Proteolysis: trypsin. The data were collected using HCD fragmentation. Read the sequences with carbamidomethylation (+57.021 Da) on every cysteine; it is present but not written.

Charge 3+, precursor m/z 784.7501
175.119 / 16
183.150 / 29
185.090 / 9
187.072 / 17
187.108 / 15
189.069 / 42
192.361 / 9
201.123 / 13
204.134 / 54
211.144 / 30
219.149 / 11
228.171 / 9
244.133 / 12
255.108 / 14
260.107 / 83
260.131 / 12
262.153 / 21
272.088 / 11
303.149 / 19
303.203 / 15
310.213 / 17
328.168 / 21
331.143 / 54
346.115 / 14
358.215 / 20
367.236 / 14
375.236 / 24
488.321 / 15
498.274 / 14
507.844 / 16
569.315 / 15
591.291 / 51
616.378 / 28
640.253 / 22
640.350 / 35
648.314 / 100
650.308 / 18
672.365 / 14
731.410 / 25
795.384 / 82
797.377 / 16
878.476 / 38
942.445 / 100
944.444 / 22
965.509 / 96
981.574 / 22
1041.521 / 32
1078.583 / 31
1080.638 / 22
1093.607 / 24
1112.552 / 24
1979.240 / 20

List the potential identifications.
* GMAAPLVGVSPLFAVFFGGCAVGK	very high

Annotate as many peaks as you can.
PL-CO internal 183.150; SP internal 185.090; y2-NH3 187.108; b2 189.069; y2 204.134; PL internal 211.144; b3 260.107; a4 303.149; y3 303.203; PLV internal 310.213; b4 331.143; GGCA internal 346.115; PLF internal 358.215; PLVG internal 367.236; y6 591.291; b7 640.350; y7 648.314; y8 795.384; y9 942.445; y10 1041.521; b12 1093.607; y11 1112.552